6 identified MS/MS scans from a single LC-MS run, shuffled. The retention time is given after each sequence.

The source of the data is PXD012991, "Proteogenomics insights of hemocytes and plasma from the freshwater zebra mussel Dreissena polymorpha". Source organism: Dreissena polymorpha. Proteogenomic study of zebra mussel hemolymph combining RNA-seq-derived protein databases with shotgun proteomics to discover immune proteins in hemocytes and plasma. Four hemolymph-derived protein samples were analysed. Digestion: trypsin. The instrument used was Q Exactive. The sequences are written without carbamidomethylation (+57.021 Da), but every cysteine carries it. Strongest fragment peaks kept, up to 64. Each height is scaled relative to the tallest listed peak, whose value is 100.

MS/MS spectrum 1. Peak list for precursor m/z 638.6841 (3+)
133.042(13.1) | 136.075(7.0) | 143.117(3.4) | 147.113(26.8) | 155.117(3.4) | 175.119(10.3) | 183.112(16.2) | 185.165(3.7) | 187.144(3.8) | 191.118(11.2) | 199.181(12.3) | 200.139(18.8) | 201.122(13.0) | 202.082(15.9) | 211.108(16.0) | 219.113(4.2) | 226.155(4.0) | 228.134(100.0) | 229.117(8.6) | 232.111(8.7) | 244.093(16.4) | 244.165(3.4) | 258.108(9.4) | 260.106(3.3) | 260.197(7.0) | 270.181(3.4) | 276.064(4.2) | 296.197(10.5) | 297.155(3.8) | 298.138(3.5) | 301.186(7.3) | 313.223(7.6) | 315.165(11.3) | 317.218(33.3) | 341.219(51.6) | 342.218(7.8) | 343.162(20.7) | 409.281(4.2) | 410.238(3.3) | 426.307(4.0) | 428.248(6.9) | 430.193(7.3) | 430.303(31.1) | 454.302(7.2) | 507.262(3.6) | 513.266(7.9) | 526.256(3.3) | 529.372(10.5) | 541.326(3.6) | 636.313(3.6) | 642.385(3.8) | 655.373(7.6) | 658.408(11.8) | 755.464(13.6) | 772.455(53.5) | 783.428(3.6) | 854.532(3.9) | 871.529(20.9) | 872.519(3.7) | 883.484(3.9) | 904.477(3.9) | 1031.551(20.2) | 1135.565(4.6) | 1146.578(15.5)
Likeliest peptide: LNIISNLDCVNEVIGIK (confidence 0.99)
Assignments:
133.042(13.1) <immonium C(cam)> | 136.075(7.0) <?> | 143.117(3.4) <?> | 147.113(26.8) <y1> | 155.117(3.4) <?> | 175.119(10.3) <?> | 183.112(16.2) <int(IS-H2O)> | 185.165(3.7) <?> | 187.144(3.8) <?> | 191.118(11.2) <?> | 199.181(12.3) <?> | 200.139(18.8) <a2> | 201.122(13.0) <int(IS)> | 202.082(15.9) <int(SN)> | 211.108(16.0) <b2-NH3> | 219.113(4.2) <?> | 226.155(4.0) <?> | 228.134(100.0) <b2> | 229.117(8.6) <int(LD)> | 232.111(8.7) <int(CV-CO)> | 244.093(16.4) <int(NE)> | 244.165(3.4) <?> | 258.108(9.4) <?> | 260.106(3.3) <int(CV)> | 260.197(7.0) <y2> | 270.181(3.4) <int(VIG)> | 276.064(4.2) <int(DC)> | 296.197(10.5) <?> | 297.155(3.8) <int(ISN-H2O)> | 298.138(3.5) <?> | 301.186(7.3) <?> | 313.223(7.6) <a3> | 315.165(11.3) <int(ISN)> | 317.218(33.3) <y3> | 341.219(51.6) <b3> | 342.218(7.8) <?> | 343.162(20.7) <int(NLD)> | 409.281(4.2) <?> | 410.238(3.3) <?> | 426.307(4.0) <a4> | 428.248(6.9) <int(NIIS)> | 430.193(7.3) <int(SNLD)> | 430.303(31.1) <y4> | 454.302(7.2) <b4> | 507.262(3.6) <?> | 513.266(7.9) <?> | 526.256(3.3) <?> | 529.372(10.5) <y5> | 541.326(3.6) <b5> | 636.313(3.6) <?> | 642.385(3.8) <?> | 655.373(7.6) <b6> | 658.408(11.8) <y6> | 755.464(13.6) <?> | 772.455(53.5) <y7> | 783.428(3.6) <?> | 854.532(3.9) <?> | 871.529(20.9) <y8> | 872.519(3.7) <?> | 883.484(3.9) <b8> | 904.477(3.9) <?> | 1031.551(20.2) <y9> | 1135.565(4.6) <?> | 1146.578(15.5) <y10>
RT (min): 82.1

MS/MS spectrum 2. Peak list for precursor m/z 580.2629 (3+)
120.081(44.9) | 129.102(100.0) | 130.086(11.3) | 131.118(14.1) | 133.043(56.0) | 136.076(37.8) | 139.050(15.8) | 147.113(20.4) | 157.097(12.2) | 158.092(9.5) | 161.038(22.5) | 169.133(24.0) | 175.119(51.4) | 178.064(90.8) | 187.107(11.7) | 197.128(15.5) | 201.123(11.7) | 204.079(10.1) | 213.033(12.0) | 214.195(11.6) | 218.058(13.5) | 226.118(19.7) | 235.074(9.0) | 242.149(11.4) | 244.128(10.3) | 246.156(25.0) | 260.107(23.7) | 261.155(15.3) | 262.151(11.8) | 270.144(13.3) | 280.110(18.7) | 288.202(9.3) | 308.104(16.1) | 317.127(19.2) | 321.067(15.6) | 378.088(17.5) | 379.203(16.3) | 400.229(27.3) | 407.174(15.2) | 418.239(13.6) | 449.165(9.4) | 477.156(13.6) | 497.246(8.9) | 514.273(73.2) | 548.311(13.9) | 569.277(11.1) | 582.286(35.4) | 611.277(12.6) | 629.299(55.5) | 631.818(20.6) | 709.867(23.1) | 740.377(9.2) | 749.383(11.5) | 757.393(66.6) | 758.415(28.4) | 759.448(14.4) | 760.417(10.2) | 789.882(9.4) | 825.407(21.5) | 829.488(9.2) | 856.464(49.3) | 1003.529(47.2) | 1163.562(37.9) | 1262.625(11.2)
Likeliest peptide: CCGVVCFVKDNPQR (confidence 0.90)
Assignments:
120.081(44.9) <immonium F> | 129.102(100.0) <int(GV-CO)> | 130.086(11.3) <?> | 131.118(14.1) <?> | 133.043(56.0) <a1> | 136.076(37.8) <?> | 139.050(15.8) <?> | 147.113(20.4) <?> | 157.097(12.2) <int(GV)> | 158.092(9.5) <y1-NH3> | 161.038(22.5) <?> | 169.133(24.0) <?> | 175.119(51.4) <y1> | 178.064(90.8) <?> | 187.107(11.7) <?> | 197.128(15.5) <?> | 201.123(11.7) <?> | 204.079(10.1) <?> | 213.033(12.0) <?> | 214.195(11.6) <?> | 218.058(13.5) <int(CG)> | 226.118(19.7) <int(PQ)> | 235.074(9.0) <?> | 242.149(11.4) <?> | 244.128(10.3) <int(KD)> | 246.156(25.0) <?> | 260.107(23.7) <int(VC)> | 261.155(15.3) <?> | 262.151(11.8) <?> | 270.144(13.3) <?> | 280.110(18.7) <int(CF-CO)> | 288.202(9.3) <?> | 308.104(16.1) <int(CF)> | 317.127(19.2) <int(CGV)> | 321.067(15.6) <b2> | 378.088(17.5) <b3> | 379.203(16.3) <y6++> | 400.229(27.3) <y3> | 407.174(15.2) <int(VCF)> | 418.239(13.6) <?> | 449.165(9.4) <a4> | 477.156(13.6) <b4> | 497.246(8.9) <y4-NH3> | 514.273(73.2) <y4> | 548.311(13.9) <?> | 569.277(11.1) <?> | 582.286(35.4) <y9++> | 611.277(12.6) <?> | 629.299(55.5) <y5> | 631.818(20.6) <y10++> | 709.867(23.1) <y12++> | 740.377(9.2) <y6-NH3> | 749.383(11.5) <?> | 757.393(66.6) <y6> | 758.415(28.4) <?> | 759.448(14.4) <?> | 760.417(10.2) <?> | 789.882(9.4) <y13++> | 825.407(21.5) <?> | 829.488(9.2) <?> | 856.464(49.3) <y7> | 1003.529(47.2) <y8> | 1163.562(37.9) <y9> | 1262.625(11.2) <y10>
RT (min): 40.0

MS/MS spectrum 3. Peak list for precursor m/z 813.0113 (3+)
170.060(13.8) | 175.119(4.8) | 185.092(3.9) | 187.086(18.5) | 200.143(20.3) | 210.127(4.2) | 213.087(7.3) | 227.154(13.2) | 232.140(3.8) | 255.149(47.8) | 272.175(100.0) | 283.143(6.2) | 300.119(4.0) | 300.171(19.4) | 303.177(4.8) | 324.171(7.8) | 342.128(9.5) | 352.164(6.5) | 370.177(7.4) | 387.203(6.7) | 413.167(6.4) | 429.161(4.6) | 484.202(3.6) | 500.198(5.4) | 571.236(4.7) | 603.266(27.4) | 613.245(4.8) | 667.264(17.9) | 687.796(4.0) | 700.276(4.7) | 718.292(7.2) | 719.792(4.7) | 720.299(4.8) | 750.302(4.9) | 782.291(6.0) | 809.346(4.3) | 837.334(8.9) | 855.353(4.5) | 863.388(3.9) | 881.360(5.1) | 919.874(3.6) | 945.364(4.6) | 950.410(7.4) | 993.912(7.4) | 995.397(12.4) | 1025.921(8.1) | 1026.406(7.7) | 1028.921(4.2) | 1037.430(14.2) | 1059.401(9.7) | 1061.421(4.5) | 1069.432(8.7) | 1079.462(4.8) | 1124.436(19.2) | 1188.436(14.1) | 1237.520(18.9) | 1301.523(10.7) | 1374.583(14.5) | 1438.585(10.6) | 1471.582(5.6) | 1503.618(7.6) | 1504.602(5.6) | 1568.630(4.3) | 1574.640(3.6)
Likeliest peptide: WISPDEAAEHLENYDGCM[+15.9949]AGR (confidence 0.99)
Assignments:
170.060(13.8) <?> | 175.119(4.8) <y1> | 185.092(3.9) <?> | 187.086(18.5) <?> | 200.143(20.3) <?> | 210.127(4.2) <?> | 213.087(7.3) <?> | 227.154(13.2) <?> | 232.140(3.8) <y2> | 255.149(47.8) <?> | 272.175(100.0) <a2> | 283.143(6.2) <?> | 300.119(4.0) <int(SPD)> | 300.171(19.4) <b2> | 303.177(4.8) <y3> | 324.171(7.8) <?> | 342.128(9.5) <int(PDE)> | 352.164(6.5) <?> | 370.177(7.4) <?> | 387.203(6.7) <b3> | 413.167(6.4) <int(PDEA)> | 429.161(4.6) <int(SPDE)> | 484.202(3.6) <int(PDEAA)> | 500.198(5.4) <?> | 571.236(4.7) <?> | 603.266(27.4) <y6-CH4SO> | 613.245(4.8) <int(PDEAAE)> | 667.264(17.9) <y6> | 687.796(4.0) <y12-CH4SO++> | 700.276(4.7) <?> | 718.292(7.2) <y7-CH4SO> | 719.792(4.7) <y12++> | 720.299(4.8) <y12++ 13C> | 750.302(4.9) <?> | 782.291(6.0) <y7> | 809.346(4.3) <?> | 837.334(8.9) <?> | 855.353(4.5) <y15++> | 863.388(3.9) <?> | 881.360(5.1) <y8-CH4SO> | 919.874(3.6) <y16++> | 945.364(4.6) <y8> | 950.410(7.4) <?> | 993.912(7.4) <y18-CH4SO++> | 995.397(12.4) <y9-CH4SO> | 1025.921(8.1) <y18++> | 1026.406(7.7) <?> | 1028.921(4.2) <?> | 1037.430(14.2) <y19-CH4SO++> | 1059.401(9.7) <y9> | 1061.421(4.5) <?> | 1069.432(8.7) <y19++> | 1079.462(4.8) <?> | 1124.436(19.2) <y10-CH4SO> | 1188.436(14.1) <y10> | 1237.520(18.9) <y11-CH4SO> | 1301.523(10.7) <y11> | 1374.583(14.5) <y12-CH4SO> | 1438.585(10.6) <y12> | 1471.582(5.6) <?> | 1503.618(7.6) <y13-CH4SO> | 1504.602(5.6) <?> | 1568.630(4.3) <?> | 1574.640(3.6) <?>
RT (min): 63.1

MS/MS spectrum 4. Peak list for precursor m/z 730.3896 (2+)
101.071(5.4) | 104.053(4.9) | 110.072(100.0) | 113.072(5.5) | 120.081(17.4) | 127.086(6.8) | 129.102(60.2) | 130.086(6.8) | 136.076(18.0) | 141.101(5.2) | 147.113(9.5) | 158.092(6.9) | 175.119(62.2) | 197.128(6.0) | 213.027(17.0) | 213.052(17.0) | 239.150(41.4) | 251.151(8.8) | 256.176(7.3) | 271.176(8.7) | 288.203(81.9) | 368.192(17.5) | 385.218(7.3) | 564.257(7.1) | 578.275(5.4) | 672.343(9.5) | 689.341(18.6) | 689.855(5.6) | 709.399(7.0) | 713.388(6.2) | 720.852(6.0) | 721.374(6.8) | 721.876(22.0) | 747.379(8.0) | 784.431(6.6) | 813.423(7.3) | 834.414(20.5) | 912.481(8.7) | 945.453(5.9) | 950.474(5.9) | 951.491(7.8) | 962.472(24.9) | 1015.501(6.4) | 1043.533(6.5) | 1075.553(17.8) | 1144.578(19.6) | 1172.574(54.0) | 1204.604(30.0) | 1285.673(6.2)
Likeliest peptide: VREIQSAQMEIR (confidence 0.99)
Assignments:
101.071(5.4) <immonium Q> | 104.053(4.9) <immonium M> | 110.072(100.0) <?> | 113.072(5.5) <?> | 120.081(17.4) <?> | 127.086(6.8) <?> | 129.102(60.2) <?> | 130.086(6.8) <?> | 136.076(18.0) <?> | 141.101(5.2) <?> | 147.113(9.5) <?> | 158.092(6.9) <y1-NH3> | 175.119(62.2) <y1> | 197.128(6.0) <?> | 213.027(17.0) <?> | 213.052(17.0) <?> | 239.150(41.4) <b2-NH3> | 251.151(8.8) <?> | 256.176(7.3) <b2> | 271.176(8.7) <y2-NH3> | 288.203(81.9) <y2> | 368.192(17.5) <b3-NH3> | 385.218(7.3) <b3> | 564.257(7.1) <?> | 578.275(5.4) <b10-NH3++> | 672.343(9.5) <y11-NH3++> | 689.341(18.6) <?> | 689.855(5.6) <?> | 709.399(7.0) <?> | 713.388(6.2) <b6> | 720.852(6.0) <?> | 721.374(6.8) <precursor-H2O++> | 721.876(22.0) <precursor-NH3++> | 747.379(8.0) <y6> | 784.431(6.6) <b7> | 813.423(7.3) <?> | 834.414(20.5) <y7> | 912.481(8.7) <b8> | 945.453(5.9) <y8-NH3> | 950.474(5.9) <?> | 951.491(7.8) <?> | 962.472(24.9) <y8> | 1015.501(6.4) <?> | 1043.533(6.5) <b9> | 1075.553(17.8) <y9> | 1144.578(19.6) <a10> | 1172.574(54.0) <b10> | 1204.604(30.0) <y10> | 1285.673(6.2) <b11>
RT (min): 34.1

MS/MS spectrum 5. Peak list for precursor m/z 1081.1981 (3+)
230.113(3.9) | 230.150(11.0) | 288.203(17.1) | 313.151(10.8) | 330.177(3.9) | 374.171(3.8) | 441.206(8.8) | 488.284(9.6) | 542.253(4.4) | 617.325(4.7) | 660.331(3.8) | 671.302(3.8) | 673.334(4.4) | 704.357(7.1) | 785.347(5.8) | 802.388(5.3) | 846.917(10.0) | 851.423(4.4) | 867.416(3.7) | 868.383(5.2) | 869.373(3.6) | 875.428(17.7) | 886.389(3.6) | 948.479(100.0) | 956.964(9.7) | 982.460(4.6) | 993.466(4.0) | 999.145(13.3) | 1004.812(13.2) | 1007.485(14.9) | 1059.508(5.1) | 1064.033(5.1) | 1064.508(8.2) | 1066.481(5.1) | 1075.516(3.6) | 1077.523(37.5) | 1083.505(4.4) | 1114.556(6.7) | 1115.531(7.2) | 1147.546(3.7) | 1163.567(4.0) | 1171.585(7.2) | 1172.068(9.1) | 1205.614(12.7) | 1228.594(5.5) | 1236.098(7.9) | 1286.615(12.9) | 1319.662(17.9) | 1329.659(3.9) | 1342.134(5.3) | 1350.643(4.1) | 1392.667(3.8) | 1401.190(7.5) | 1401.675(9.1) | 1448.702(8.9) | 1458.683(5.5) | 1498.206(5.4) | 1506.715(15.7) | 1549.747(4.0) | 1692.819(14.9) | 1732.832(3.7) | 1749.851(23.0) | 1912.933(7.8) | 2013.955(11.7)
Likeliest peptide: TKPNTQTENTITYGPFENKEPFSEAELR (confidence 0.99)
Assignments:
230.113(3.9) <int(TQ)> | 230.150(11.0) <b2> | 288.203(17.1) <y2> | 313.151(10.8) <int(PNT)> | 330.177(3.9) <?> | 374.171(3.8) <int(PFE)> | 441.206(8.8) <int(PNTQ)> | 488.284(9.6) <y4> | 542.253(4.4) <int(PNTQT)> | 617.325(4.7) <y5> | 660.331(3.8) <y11++> | 671.302(3.8) <int(PNTQTE)> | 673.334(4.4) <?> | 704.357(7.1) <y6> | 785.347(5.8) <?> | 802.388(5.3) <?> | 846.917(10.0) <y14++> | 851.423(4.4) <y7> | 867.416(3.7) <?> | 868.383(5.2) <?> | 869.373(3.6) <?> | 875.428(17.7) <y15++> | 886.389(3.6) <?> | 948.479(100.0) <y8> | 956.964(9.7) <y16++> | 982.460(4.6) <?> | 993.466(4.0) <?> | 999.145(13.3) <?> | 1004.812(13.2) <y26+++> | 1007.485(14.9) <y17++> | 1059.508(5.1) <y9-H2O> | 1064.033(5.1) <y18++> | 1064.508(8.2) <?> | 1066.481(5.1) <?> | 1075.516(3.6) <precursor-NH3+++> | 1077.523(37.5) <y9> | 1083.505(4.4) <?> | 1114.556(6.7) <y19++> | 1115.531(7.2) <b10> | 1147.546(3.7) <b20++> | 1163.567(4.0) <?> | 1171.585(7.2) <y20++> | 1172.068(9.1) <?> | 1205.614(12.7) <y10> | 1228.594(5.5) <?> | 1236.098(7.9) <y21++> | 1286.615(12.9) <y22++> | 1319.662(17.9) <y11> | 1329.659(3.9) <b12> | 1342.134(5.3) <y23-NH3++> | 1350.643(4.1) <y23++> | 1392.667(3.8) <y24-NH3++> | 1401.190(7.5) <?> | 1401.675(9.1) <?> | 1448.702(8.9) <y12> | 1458.683(5.5) <?> | 1498.206(5.4) <y26-NH3++> | 1506.715(15.7) <y26++> | 1549.747(4.0) <b14> | 1692.819(14.9) <y14> | 1732.832(3.7) <y15-NH3> | 1749.851(23.0) <y15> | 1912.933(7.8) <y16> | 2013.955(11.7) <y17>
RT (min): 59.1

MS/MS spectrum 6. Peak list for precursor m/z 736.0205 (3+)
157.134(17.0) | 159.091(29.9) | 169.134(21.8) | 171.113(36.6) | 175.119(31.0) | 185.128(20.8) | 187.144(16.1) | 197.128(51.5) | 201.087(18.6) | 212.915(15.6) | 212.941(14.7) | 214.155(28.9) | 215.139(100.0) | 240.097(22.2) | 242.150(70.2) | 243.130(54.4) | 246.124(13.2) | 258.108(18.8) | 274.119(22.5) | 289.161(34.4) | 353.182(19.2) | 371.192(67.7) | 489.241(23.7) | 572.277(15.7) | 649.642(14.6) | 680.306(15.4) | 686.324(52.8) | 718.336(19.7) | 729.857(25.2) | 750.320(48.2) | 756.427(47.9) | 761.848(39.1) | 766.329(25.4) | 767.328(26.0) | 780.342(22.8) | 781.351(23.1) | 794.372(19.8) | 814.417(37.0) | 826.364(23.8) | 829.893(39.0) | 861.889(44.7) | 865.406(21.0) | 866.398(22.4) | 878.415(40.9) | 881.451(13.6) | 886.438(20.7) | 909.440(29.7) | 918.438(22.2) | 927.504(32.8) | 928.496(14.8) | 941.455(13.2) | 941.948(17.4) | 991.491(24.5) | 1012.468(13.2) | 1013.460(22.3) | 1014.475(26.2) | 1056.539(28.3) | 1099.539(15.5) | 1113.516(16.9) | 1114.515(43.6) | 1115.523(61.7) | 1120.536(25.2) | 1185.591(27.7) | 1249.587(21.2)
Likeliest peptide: LEQLAESWEELKNM[+15.9949]AENR (confidence 0.99)
Assignments:
157.134(17.0) <?> | 159.091(29.9) <immonium W> | 169.134(21.8) <?> | 171.113(36.6) <?> | 175.119(31.0) <y1> | 185.128(20.8) <?> | 187.144(16.1) <?> | 197.128(51.5) <?> | 201.087(18.6) <?> | 212.915(15.6) <?> | 212.941(14.7) <?> | 214.155(28.9) <?> | 215.139(100.0) <a2> | 240.097(22.2) <?> | 242.150(70.2) <?> | 243.130(54.4) <b2> | 246.124(13.2) <?> | 258.108(18.8) <?> | 274.119(22.5) <?> | 289.161(34.4) <y2> | 353.182(19.2) <b3-H2O> | 371.192(67.7) <b3> | 489.241(23.7) <y4> | 572.277(15.7) <y5-CH4SO> | 649.642(14.6) <?> | 680.306(15.4) <?> | 686.324(52.8) <y6-CH4SO> | 718.336(19.7) <y11++> | 729.857(25.2) <?> | 750.320(48.2) <y6> | 756.427(47.9) <?> | 761.848(39.1) <y12++> | 766.329(25.4) <?> | 767.328(26.0) <?> | 780.342(22.8) <?> | 781.351(23.1) <?> | 794.372(19.8) <y13-CH4SO++> | 814.417(37.0) <y7-CH4SO> | 826.364(23.8) <y13++> | 829.893(39.0) <y14-CH4SO++> | 861.889(44.7) <y14++> | 865.406(21.0) <?> | 866.398(22.4) <?> | 878.415(40.9) <y7> | 881.451(13.6) <?> | 886.438(20.7) <y15-CH4SO++> | 909.440(29.7) <y15-H2O++> | 918.438(22.2) <y15++> | 927.504(32.8) <y8-CH4SO> | 928.496(14.8) <?> | 941.455(13.2) <?> | 941.948(17.4) <?> | 991.491(24.5) <y8> | 1012.468(13.2) <?> | 1013.460(22.3) <?> | 1014.475(26.2) <?> | 1056.539(28.3) <y9-CH4SO> | 1099.539(15.5) <?> | 1113.516(16.9) <?> | 1114.515(43.6) <?> | 1115.523(61.7) <?> | 1120.536(25.2) <y9> | 1185.591(27.7) <y10-CH4SO> | 1249.587(21.2) <y10>
RT (min): 66.1